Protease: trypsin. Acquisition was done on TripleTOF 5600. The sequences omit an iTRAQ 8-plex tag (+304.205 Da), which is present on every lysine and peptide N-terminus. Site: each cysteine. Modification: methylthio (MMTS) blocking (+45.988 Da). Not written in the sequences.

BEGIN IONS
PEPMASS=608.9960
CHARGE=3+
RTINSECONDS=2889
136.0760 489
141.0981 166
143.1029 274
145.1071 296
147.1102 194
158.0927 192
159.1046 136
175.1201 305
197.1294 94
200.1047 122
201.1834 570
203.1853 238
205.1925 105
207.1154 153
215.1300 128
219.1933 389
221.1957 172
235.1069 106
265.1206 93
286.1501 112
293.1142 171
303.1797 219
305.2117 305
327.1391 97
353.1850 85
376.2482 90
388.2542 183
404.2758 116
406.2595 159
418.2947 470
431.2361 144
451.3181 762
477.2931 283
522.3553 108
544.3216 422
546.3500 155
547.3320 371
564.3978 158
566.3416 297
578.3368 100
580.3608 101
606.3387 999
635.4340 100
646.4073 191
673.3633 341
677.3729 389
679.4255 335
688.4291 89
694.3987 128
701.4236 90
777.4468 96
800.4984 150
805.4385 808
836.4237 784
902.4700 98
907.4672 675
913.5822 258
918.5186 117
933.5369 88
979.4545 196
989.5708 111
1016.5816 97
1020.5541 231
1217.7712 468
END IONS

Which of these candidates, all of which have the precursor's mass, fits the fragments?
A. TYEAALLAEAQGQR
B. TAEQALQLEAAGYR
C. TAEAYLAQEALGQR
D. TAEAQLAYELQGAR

Option D: TAEAQLAYELQGAR. Matched b and y ions by option: 3 for A, 8 for B, 8 for C and 15 for D.

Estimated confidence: 0.99
Assignments: 136.08 (imm(Y)) | 158.09 (y1-NH3) | 175.12 (y1) | 200.10 (internal AQ) | 235.11 (internal AY) | 265.12 (internal YE-CO) | 286.15 (y3-NH3) | 293.11 (internal YE) | 303.18 (y3) | 305.21 (intact tag) | 406.26 (b1) | 431.24 (y4) | 477.29 (b2) | 544.32 (y5) | 578.34 (a3) | 606.34 (b3) | 673.36 (y6) | 677.37 (b4) | 777.45 (a5) | 805.44 (b5) | 836.42 (y7) | 907.47 (y8) | 918.52 (b6) | 989.57 (b7) | 1020.55 (y9)